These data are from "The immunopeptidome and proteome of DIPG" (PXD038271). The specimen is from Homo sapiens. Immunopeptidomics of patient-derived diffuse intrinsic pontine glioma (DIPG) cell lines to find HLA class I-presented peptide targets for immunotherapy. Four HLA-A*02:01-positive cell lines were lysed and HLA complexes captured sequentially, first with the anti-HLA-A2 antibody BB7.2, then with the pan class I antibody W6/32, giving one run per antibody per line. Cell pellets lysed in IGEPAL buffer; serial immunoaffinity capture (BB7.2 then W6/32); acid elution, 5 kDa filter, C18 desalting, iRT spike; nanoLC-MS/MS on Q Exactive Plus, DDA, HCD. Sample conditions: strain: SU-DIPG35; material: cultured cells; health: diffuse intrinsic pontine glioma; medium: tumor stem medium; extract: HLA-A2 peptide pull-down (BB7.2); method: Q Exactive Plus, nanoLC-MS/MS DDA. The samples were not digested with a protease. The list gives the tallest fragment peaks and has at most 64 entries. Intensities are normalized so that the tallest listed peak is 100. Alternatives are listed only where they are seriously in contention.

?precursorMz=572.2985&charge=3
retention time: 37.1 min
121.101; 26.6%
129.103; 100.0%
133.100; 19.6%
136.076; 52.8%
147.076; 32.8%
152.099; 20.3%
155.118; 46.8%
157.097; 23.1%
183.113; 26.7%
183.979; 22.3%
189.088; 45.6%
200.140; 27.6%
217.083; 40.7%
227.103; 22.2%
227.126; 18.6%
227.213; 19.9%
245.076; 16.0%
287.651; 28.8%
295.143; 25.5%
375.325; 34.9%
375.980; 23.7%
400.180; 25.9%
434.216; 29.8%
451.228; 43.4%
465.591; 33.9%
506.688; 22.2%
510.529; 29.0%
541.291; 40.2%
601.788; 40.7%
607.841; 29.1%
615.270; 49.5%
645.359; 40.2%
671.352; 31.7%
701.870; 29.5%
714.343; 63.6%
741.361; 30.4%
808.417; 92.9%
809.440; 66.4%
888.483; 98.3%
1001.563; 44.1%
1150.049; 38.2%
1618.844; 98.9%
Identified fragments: 888.48 y(8), 1001.56 y(9) +L, 607.84 y(11)²⁺ +NV, 701.87 y(13)²⁺ +ST, 809.44 y(15)²⁺ +SQ, 400.18 b(4), 615.27 b(6) +TN, 714.34 b(7) +V, 245.08 y(2)-NH3, 295.14 b(3)-H2O, 157.10 a(2)
ID: PSQSTNVLGEAKKLNE (confidence 0.90)
Modified residues: none
Formula: C72H123N21O27
Precursor error: -9.4 ppm
Protein match: Immunoglobulin G-binding protein A (spa, P38507)